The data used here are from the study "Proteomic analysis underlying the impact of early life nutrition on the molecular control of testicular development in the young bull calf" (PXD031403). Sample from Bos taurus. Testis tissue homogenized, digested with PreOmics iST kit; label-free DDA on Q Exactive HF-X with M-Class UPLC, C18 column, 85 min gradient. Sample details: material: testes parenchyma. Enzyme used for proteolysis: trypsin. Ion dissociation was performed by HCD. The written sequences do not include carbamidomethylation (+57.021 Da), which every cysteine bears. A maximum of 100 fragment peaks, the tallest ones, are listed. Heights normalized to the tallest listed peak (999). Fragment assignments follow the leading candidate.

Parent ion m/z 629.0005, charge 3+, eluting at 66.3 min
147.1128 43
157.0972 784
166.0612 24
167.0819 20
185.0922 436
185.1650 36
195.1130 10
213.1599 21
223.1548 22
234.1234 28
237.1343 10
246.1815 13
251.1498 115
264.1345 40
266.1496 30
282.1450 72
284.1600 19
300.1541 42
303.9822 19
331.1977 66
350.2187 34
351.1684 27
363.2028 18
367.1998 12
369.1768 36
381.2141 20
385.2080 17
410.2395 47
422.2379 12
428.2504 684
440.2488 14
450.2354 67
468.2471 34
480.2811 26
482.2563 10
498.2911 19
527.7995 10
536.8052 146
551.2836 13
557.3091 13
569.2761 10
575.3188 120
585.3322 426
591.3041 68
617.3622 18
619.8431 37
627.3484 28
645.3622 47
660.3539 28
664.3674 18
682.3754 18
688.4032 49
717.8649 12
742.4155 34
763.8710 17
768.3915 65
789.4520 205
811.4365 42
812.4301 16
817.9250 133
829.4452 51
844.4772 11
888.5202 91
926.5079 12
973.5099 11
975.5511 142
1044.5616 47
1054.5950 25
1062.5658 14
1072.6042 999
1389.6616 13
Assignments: 147.1128 -> y1 +K | 246.1815 -> y2 +V | 1062.5658 -> y9 | 660.3539 -> y12^2+ +TGV | 717.8649 -> y13^2+ +D | 768.3915 -> y14^2+ +T | 817.9250 -> y15^2+ +V | 591.3041 -> y16^3+ +H | 251.1498 -> b2 +LH | 350.2187 -> b3 +V | 763.8710 -> b14^2+ | 223.1548 -> a2
Match: LHVTDTGVGMTREELVK
Est. probability: 90%
Formula: C80H137N23O27S
Precursor mass error: +1.2 ppm
Backbone bonds with an ion: 9 of 16
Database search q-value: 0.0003
Protein: Endoplasmin (HSP90B1, Q95M18)
Observed mass: 1883.980 Da
Cleavage: one end was not made by the enzyme
Stretches of unproven order: T6-V8, G9-E14